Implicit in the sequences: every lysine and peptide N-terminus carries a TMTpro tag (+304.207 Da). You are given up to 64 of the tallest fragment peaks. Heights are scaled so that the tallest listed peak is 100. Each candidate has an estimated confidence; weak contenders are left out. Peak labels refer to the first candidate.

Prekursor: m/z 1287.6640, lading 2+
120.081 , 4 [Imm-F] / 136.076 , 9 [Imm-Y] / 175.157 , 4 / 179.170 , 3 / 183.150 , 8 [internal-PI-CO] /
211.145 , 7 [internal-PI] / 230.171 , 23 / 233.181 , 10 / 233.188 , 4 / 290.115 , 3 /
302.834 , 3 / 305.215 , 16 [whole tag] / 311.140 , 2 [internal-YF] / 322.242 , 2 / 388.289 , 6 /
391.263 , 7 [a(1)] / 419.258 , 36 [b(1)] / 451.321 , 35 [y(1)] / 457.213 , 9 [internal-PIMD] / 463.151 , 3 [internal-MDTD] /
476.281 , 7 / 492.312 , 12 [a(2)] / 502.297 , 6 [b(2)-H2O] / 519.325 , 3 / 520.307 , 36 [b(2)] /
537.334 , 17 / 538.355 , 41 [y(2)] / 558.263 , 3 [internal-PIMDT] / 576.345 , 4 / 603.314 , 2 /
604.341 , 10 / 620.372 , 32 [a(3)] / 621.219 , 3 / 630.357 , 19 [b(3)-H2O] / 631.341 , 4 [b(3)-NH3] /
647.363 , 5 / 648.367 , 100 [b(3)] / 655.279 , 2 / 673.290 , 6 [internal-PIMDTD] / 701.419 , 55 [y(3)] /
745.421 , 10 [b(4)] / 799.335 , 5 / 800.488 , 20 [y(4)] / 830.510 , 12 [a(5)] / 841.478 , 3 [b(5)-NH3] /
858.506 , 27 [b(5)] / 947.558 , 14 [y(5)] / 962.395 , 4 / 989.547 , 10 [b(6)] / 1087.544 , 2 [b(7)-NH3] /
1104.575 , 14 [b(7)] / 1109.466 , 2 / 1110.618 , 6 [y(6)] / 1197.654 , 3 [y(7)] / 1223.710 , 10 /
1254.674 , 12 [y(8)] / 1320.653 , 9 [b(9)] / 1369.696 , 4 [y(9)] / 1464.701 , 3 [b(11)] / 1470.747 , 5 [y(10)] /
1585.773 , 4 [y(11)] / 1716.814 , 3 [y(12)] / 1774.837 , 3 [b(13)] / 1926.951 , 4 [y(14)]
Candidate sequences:
1. NTQPIMDTDGSYFVYSK (prob. 0.99)
Theoretical neutral mass: 2573.2969 Da
Bond coverage: 16 of 16
Residues the ladder does not order: none

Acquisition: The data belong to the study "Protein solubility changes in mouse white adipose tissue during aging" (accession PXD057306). The sample comes from Mus musculus. The study examines how protein solubility (the insoluble proteome) changes in mouse white adipose tissue with aging. Soluble and insoluble tissue fractions were labeled with 18-plex TMT, pooled into one mix, and analyzed as a series of basic pH reverse phase fractions. Experimental condition: run type: fraction series; material: white adipose tissue; fraction: basic pH reverse phase fraction 34. Proteolysis: trypsin. How were the spectra acquired? On Q Exactive HF, using HCD.